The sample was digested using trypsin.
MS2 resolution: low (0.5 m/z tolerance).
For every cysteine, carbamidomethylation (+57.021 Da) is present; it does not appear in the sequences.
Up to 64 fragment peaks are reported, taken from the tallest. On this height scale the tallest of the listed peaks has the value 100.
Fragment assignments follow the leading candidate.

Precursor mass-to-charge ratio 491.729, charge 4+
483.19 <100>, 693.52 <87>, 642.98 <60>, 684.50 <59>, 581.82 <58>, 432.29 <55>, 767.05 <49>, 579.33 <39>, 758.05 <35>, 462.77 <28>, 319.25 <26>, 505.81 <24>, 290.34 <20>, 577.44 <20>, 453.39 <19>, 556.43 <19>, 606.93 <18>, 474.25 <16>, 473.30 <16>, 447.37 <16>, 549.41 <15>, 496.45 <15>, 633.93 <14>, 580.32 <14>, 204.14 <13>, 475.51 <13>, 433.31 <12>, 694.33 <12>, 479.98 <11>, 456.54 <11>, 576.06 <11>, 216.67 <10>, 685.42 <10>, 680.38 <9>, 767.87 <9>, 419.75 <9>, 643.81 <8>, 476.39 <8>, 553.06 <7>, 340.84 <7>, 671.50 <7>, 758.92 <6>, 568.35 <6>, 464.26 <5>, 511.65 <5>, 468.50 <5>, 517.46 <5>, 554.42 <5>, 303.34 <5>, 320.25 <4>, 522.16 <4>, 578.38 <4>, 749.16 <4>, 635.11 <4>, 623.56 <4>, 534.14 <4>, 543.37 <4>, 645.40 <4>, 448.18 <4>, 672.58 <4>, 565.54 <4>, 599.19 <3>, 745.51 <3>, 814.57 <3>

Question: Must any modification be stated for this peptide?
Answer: No, nothing to report.

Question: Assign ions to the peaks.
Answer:
* 204.14 = y2
* 319.25 = y3
* 432.29 = y4
* 216.67 = y4^2
* 579.33 = y5
* 290.34 = y5^2
* 680.38 = y6
* 340.84 = y6^2
* 522.16 = b4
* 577.44 = b9^2
* 642.98 = b10^2
* 693.52 = b11^2
* 462.77 = b11^3
* 767.05 = b12^2
* 633.93 = b10-H2O^2
* 684.50 = b11-H2O^2
* 758.05 = b12-H2O^2
* 433.31 = y4 isotope
* 580.32 = y5 isotope

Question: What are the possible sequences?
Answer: KYDDMYHLSMTFIDGK
Confidence: very high

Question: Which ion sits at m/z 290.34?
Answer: m/z 290.34 is y5^2: the last 5 residues (FIDGK), charge 2+.

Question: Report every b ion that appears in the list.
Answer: b4, b9, b10, b11 and b12.

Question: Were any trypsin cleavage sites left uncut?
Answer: 1, namely after K1.

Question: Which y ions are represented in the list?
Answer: y2, y3, y4, y5 and y6.